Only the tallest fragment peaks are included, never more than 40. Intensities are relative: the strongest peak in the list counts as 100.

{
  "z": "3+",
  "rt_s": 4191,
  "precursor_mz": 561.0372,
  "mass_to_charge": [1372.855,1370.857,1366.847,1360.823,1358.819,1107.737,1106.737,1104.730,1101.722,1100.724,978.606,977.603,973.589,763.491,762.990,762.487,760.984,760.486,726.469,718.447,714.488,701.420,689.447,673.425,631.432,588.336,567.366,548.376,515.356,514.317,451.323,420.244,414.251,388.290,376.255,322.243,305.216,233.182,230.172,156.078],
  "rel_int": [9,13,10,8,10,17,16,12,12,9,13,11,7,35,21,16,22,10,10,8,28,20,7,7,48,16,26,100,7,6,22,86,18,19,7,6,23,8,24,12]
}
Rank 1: [TMTpro]-DPALK[TMTpro]PK[TMTpro], high, 99%
Molecular formula: C59[13C]21H136N12[15N]6O19
Monoisotopic mass: 1680.0756 Da
Cleavages seen: 5 of 6
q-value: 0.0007
Precursor neutral mass: 1680.090 Da
Residues whose order the peaks leave open: P2-A3
Peak identities: cleaved tag (305.22); b1 (420.24); y1 (451.32); y2 (548.38); b5²⁺ (567.37); b3 (588.34); y6²⁺ (631.43); a4 (673.43); b4 (701.42); int. PALK[TMTpro] (714.49)

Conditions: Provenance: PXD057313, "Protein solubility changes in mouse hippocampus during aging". The origin of the sample is Mus musculus. The sample: run type: fraction series; material: hippocampus; fraction: 8. Proteolysis was carried out with trypsin. The spectra come from Orbitrap Exploris 480, and fragmentation was by HCD.